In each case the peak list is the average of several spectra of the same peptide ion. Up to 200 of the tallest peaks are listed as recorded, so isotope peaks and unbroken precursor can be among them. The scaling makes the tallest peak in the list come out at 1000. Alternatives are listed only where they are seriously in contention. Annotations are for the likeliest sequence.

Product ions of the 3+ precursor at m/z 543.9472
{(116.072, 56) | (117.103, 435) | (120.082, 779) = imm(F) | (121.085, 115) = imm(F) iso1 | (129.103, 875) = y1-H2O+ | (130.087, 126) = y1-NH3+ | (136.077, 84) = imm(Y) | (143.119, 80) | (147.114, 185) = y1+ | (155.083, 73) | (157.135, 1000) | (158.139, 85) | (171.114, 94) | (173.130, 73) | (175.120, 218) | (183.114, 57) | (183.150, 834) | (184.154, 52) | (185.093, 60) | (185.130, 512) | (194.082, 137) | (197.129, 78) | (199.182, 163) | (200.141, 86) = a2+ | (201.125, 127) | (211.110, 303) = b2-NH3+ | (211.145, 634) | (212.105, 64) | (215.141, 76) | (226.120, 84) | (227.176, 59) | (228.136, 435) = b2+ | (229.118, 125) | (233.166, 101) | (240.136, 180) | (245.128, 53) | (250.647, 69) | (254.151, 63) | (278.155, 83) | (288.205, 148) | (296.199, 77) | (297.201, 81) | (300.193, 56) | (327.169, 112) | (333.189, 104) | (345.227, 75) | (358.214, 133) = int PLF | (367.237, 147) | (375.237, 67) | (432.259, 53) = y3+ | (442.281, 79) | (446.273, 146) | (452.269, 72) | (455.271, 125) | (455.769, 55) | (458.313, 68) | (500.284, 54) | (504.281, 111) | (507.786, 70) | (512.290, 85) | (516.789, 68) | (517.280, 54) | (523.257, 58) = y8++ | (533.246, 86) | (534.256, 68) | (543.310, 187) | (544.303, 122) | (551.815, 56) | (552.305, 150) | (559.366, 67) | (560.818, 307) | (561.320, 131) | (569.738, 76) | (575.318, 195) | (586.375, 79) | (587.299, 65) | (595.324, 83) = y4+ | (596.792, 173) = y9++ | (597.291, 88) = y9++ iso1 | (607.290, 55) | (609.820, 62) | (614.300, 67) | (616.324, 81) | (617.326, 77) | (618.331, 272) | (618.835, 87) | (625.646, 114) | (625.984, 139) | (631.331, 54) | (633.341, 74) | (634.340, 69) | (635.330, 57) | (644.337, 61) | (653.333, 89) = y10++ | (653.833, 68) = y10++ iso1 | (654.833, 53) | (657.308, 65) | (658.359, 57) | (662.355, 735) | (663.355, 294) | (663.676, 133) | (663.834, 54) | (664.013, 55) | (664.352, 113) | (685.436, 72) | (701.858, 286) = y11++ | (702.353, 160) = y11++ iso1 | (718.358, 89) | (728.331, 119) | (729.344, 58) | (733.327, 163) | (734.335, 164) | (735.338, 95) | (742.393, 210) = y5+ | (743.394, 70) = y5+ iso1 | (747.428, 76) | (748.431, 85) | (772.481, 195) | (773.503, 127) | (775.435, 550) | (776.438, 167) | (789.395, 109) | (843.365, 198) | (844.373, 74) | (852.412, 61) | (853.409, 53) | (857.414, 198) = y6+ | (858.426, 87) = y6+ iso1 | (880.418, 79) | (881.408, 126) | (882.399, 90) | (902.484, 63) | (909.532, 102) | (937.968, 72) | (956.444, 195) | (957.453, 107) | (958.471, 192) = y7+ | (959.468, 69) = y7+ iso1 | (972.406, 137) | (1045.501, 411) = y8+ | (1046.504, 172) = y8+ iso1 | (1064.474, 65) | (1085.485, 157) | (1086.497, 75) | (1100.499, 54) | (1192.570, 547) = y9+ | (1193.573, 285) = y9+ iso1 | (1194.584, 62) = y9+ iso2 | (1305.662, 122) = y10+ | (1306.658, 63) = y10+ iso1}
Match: VQPLFSTDFYREK
ID confidence: high
PTMs: none
Explained intensity: 30%
Bonds covered: 10 of 12
Source protein: Inorganic triphosphatase (ygiF, P30871)
Species: Escherichia coli
Residues the ladder does not order: V1-Q2, R11-E12

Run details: Source organism: Escherichia coli. Peptide fragmentation: HCD.